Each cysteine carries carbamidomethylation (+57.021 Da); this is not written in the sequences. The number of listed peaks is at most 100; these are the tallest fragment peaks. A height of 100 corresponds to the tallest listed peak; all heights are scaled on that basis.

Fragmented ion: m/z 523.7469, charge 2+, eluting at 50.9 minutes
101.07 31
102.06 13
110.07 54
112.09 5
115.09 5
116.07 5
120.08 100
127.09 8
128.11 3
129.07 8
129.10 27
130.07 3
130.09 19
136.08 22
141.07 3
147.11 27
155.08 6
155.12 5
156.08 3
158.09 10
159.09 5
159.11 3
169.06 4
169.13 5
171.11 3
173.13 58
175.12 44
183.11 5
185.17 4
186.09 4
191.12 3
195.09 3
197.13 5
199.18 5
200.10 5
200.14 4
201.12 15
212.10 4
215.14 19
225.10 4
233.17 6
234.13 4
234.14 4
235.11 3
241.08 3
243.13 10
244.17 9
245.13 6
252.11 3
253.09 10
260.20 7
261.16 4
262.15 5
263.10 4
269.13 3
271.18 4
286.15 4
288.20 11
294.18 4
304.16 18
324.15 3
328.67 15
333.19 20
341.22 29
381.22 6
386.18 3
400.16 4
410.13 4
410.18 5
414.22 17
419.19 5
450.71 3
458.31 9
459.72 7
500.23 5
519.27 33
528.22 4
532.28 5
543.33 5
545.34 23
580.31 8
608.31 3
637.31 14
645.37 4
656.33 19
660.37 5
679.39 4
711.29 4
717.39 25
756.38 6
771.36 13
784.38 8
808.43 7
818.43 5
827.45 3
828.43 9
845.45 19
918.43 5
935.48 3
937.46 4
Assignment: GAFDHWASR
ID confidence: 99%
Modifications: none
Molecular formula: C47H63N15O13
Calculated monoisotopic mass: 1045.4730 Da
Intensity explained: 38%
Observed mass: 1045.479 Da
Assignments: 101.07 a(2)+; 110.07 immonium H; 112.09 immonium R-NH3; 120.08 immonium F; 129.07 b(2)+; 158.09 y(1)-NH3+; 159.09 immonium W; 175.12 y(1)+; 245.13 y(2)-NH3+; 262.15 y(2)+; 328.67 y(5)++; 333.19 y(3)+; 386.18 y(6)++; 400.16 internal FDH; 450.71 y(7)-H2O++; 459.72 y(7)++; 500.23 a(5)+; 519.27 y(4)+; 528.22 b(5)+; 656.33 y(5)+; 771.36 y(6)+; 918.43 y(7)+
Further peaks fit a co-eluting peptide: SLQGDSGLIR [z=2] - 201.12 b(2)+; 288.20 y(2)+; 458.31 y(4)+; 545.34 y(5)+; 660.37 y(6)+; 717.39 y(7)+; 845.45 y(8)+

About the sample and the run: The sample was obtained from Candida albicans. Sample conditions: material: isolated mitochondria; extract: FASP trypsin digest. The proteins had been digested by trypsin. The fragmentation method was HCD, and the measurements were made on LTQ Orbitrap Elite.